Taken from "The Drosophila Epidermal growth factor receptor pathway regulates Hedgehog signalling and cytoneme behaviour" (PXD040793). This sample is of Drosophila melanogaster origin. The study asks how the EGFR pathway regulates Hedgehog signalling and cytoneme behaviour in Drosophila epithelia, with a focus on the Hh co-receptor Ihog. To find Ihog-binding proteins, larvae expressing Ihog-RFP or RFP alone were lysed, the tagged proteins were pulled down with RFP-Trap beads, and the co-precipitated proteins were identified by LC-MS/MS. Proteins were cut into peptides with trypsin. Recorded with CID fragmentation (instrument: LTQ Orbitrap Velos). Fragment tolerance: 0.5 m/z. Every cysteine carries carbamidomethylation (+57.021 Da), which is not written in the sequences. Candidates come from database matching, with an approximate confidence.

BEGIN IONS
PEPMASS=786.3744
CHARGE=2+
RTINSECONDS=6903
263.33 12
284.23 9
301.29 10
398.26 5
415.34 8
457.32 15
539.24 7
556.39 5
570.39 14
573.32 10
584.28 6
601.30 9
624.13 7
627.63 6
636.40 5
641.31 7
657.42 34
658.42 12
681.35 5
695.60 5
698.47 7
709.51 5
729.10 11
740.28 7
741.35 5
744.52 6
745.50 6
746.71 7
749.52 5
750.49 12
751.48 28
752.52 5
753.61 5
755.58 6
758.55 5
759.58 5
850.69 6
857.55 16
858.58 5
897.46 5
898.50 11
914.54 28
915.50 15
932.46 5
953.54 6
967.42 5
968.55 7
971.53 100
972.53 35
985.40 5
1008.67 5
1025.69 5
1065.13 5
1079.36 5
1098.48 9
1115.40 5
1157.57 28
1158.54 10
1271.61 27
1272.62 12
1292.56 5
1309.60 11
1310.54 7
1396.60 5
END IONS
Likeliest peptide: WNNWGGSLSIGHPF [confident]
Modified residues: none
Molecular formula: C74H98N20O19
Calculated monoisotopic mass: 1570.7317 Da
Error: +1.6 ppm
Cleavages seen: 9 of 13
Species: Drosophila melanogaster
Measured neutral mass: 1570.734 Da
Order not fixed by the main ion series: W1-N2, S7-L8, G11-H12, P13-F14
Ions assigned: 263.33 -> y2; 284.23 -> b2-NH3; 301.29 -> b2; 398.26 -> b3-NH3; 415.34 -> b3; 457.32 -> y4; 570.39 -> y5; 573.32 -> a4; 584.28 -> b4-NH3; 601.30 -> b4; 636.40 -> y12++; 641.31 -> b5-NH3; 657.42 -> y6; 698.47 -> b6-NH3; 857.55 -> y8; 858.58 -> y8 M+1; 897.46 -> b8-H2O; 898.50 -> b8-NH3; 914.54 -> y9; 953.54 -> y10-H2O; 971.53 -> y10; 972.53 -> y10 M+1; 985.40 -> b9-NH3; 1098.48 -> b10-NH3; 1157.57 -> y11; 1158.54 -> y11 M+1; 1271.61 -> y12; 1272.62 -> y12 M+1; 1292.56 -> b12-NH3; 1309.60 -> b12; 1310.54 -> b12 M+1